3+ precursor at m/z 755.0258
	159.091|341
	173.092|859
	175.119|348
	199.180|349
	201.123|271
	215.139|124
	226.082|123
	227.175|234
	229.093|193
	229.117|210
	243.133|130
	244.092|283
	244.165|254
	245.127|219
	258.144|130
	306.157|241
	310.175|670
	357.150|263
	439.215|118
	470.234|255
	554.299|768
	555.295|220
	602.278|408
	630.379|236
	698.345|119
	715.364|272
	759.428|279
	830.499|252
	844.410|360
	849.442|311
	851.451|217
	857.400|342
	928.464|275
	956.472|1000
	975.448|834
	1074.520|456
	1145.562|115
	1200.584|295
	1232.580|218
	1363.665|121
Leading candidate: NNQLLDMTTSAVMELYEYK
P(correct): 0.99
PTMs: none | Formula: C98H155N23O34S2 | Theoretical neutral mass: 2262.0548 Da | Precursor error: +0.3 ppm | Order taken from the database: L5-D6, M7-T9, Y18-K19
Interpreted peaks: b2 (229.093), int. SAV (258.144), y2 (310.175), b3 (357.150), y3 (439.215), b4 (470.234), y4 (602.278), b6 (698.345), y5 (715.364), y6 (844.410), y7 (975.448), y8 (1074.520), y9 (1145.562), y10 (1232.580)

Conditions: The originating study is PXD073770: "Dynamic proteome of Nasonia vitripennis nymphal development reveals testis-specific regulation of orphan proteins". The sample is from Nasonia vitripennis. Enzyme: trypsin. Note that the instrument was Q Exactive HF.